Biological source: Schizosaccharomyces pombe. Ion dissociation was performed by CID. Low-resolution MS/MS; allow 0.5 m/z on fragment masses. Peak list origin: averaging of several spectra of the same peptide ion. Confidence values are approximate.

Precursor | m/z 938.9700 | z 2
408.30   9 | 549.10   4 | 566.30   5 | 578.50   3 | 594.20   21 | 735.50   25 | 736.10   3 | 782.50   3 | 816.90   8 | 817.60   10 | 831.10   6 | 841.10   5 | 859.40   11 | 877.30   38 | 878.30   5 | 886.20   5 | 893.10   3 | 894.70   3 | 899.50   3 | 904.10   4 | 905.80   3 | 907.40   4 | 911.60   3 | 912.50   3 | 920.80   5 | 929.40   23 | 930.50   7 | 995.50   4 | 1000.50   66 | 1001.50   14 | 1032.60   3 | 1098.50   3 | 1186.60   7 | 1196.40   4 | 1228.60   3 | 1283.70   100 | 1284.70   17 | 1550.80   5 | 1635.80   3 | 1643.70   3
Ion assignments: a(4) 566.30; b(4) 594.20; y(14)^2 735.50; y(15)^2 816.90; b(7)-H2O 859.40; b(7) 877.30; b(7) 13C 878.30; y(9)-H2O 911.60; y(9)-NH3 912.50; y(9) 929.40; y(9) 13C 930.50; y(10) 1000.50; y(10) 13C 1001.50; b(10)-H2O 1098.50; y(12) 1186.60; y(13) 1283.70; y(13) 13C 1284.70; b(15) 1643.70
Putative peptide: DEYWPSVAPAATELISK (confidence 90%)
Modified residues: none
Molecular formula: C86H129N19O28
Share of listed intensity explained: 79%
Bond coverage: 7 of 16
Taxon: Schizosaccharomyces pombe
Stretches of unproven order: D1-E2, S6-V7, P9-I15, S16-K17